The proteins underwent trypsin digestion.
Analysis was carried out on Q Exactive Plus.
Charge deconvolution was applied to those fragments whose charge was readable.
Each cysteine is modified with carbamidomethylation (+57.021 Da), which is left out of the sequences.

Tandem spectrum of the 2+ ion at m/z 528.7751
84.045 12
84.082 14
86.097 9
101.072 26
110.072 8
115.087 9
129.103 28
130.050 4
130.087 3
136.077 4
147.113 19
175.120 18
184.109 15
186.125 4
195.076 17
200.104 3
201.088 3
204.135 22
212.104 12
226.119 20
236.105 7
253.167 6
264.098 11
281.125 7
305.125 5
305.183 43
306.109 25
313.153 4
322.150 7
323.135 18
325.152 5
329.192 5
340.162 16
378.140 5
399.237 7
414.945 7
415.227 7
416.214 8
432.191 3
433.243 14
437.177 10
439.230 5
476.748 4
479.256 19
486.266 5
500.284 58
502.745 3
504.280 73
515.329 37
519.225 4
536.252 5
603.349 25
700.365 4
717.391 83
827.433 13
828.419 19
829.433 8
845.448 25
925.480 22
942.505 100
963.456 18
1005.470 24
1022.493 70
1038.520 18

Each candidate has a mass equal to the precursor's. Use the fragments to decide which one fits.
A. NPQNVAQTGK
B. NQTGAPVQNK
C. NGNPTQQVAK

The answer is A. Ion types: b and y; matched: 11 for A, 2 for B and 2 for C.

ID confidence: 0.99
Assigned peaks: y9 at 942.505 | y7 at 717.391 | y5 at 504.280 | y3 at 305.183 | y1-H2O at 129.103 | imm(Q) at 101.072 | y8 at 845.448 | y6 at 603.349 | y2 at 204.135 | y9-NH3 at 925.480 | internal-PQ at 226.119 | y8-NH3 at 828.419 | y1 at 147.113 | b3-NH3 at 323.135 | b2-NH3 at 195.076 | b3 at 340.162 | a2 at 184.109 | y4 at 433.243 | imm(K-NH3) at 84.082 | y8-H2O at 827.433 | imm(Q-NH3) at 84.045 | b2 at 212.104 | b4-NH3 at 437.177 | y4-NH3 at 416.214 | y4-H2O at 415.227 | b3-H2O at 322.150 | b5-NH3 at 536.252 | y5-H2O at 486.266 | internal-PQNV at 439.230 | y2-H2O at 186.125 | y7-NH3 at 700.365 | internal-AQ at 200.104 | y1-NH3 at 130.087